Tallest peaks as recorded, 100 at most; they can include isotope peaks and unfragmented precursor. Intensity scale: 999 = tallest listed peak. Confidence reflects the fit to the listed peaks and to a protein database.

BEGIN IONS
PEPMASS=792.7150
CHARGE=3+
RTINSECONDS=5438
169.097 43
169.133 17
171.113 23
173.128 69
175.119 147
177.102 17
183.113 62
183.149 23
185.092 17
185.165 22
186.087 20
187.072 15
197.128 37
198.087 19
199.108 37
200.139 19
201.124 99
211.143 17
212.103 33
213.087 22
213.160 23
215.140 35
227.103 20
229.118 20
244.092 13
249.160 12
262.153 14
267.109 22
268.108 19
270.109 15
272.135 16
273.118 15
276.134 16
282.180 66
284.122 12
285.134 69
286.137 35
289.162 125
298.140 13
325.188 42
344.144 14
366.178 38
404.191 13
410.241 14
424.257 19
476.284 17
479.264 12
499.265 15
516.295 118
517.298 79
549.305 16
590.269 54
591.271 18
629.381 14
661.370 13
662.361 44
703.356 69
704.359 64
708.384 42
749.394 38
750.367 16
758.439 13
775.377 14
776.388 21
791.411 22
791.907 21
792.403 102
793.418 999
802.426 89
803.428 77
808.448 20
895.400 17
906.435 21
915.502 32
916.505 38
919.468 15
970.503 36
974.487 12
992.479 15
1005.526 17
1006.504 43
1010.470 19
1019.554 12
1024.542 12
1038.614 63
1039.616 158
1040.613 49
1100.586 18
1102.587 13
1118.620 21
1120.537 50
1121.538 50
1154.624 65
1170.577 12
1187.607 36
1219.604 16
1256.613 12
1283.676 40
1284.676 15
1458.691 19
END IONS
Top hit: EHVISIEDSFVNSQEWTLSR [probable, 90%]
Mods: none
Elemental formula: C104H158N28O36
Monoisotopic mass: 2375.1394 Da
Mass error: -6.8 ppm
Bond coverage: 12 of 19
Source protein: Arf-GAP with GTPase, ANK repeat and PH domain-containing protein 3 (AGAP3, Q96P47)
Taxon: Homo sapiens
Residues the ladder does not order: E1-H2, S5-S9, Q14-E15, T17-L18
Assignments: 175.119 [y1] | 262.153 [y2] | 267.109 [b2] | 366.178 [b3] | 476.284 [y4] | 479.264 [b4] | 661.370 [b6-H2O] | 662.361 [y5] | 919.468 [y7] | 992.479 [b9-H2O] | 1006.504 [y8] | 1010.470 [b9] | 1120.537 [y9] | 1121.538 [y9 iso1] | 1219.604 [y10] | 1256.613 [b11]
Likely also present: FHPNLVVGGTYSGQIVLWDNR, 3+, precursor 791.41. Ions: 285.134 [b2] | 289.162 [y2] | 404.191 [y3] | 590.269 [y4] | 703.356 [y5] | 708.384 [b6] | 802.426 [y6] | 915.502 [y7] | 1100.586 [y9]

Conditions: The material is from Homo sapiens. The sample: strain: UM-UC-3; material: cultured cells; genotype: empty vector control; health: urothelial carcinoma; medium: DMEM GlutaMAX with 10% fetal calf serum. Digestion protease: trypsin. Data were collected with HCD fragmentation on Q Exactive.